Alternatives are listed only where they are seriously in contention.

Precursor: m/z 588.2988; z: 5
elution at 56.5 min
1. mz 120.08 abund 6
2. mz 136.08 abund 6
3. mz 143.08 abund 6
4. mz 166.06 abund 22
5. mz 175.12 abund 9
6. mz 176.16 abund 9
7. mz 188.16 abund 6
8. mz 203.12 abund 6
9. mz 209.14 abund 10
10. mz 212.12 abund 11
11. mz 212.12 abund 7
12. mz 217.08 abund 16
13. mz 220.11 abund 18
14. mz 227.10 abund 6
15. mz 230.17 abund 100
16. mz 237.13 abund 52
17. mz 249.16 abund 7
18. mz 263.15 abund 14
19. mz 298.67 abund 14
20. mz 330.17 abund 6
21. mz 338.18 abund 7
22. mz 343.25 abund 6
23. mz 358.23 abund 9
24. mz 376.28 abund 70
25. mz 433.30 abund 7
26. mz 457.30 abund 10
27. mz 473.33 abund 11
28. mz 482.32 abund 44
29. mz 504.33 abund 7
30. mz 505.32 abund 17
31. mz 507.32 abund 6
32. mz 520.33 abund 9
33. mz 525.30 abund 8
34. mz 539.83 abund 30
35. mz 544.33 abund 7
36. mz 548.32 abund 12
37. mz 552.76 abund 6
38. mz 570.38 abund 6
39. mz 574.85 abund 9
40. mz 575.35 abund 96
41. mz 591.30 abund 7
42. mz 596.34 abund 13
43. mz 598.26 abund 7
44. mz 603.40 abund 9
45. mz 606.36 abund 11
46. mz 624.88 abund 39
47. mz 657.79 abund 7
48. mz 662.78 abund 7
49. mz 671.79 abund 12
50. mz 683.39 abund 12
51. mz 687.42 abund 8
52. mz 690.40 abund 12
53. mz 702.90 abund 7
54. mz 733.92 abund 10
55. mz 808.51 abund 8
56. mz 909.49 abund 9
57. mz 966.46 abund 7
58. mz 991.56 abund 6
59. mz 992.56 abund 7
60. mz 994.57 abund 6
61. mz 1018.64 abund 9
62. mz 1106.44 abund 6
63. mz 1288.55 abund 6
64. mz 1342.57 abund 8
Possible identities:
- VHTVRDEEC(cam)SELSM(ox)VADK(tmt)TEK(tmt) | 99%
PTMs: carbamidomethylation on C9, oxidation on M14, a TMT 6/10/11-plex tag on K18 and a TMT 6/10/11-plex tag on K21
Elemental formula: C116[13C]8H207N31[15N]2O44S2
Monoisotopic mass: 2936.4625 Da
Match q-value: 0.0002
Ions assigned:
209.14,a2+
217.08,int. SE
230.17,tag ion
237.13,b2+
330.17,int. SEL
338.18,b3+
376.28,y1+
482.32,y4++
505.32,y2+
539.83,y5++
544.33,int. ADK(tmt)
575.35,y6++
598.26,b10-H2O++
606.36,y3+
624.88,y7++
662.78,b11-H2O++
671.79,b11++
966.46,b8+
1342.57,b11+

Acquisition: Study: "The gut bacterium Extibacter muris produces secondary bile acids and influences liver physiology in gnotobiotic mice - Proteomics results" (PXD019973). Biological source: Mus musculus. The sample: material: liver. enzyme=trypsin. The spectra were recorded on Q Exactive HF.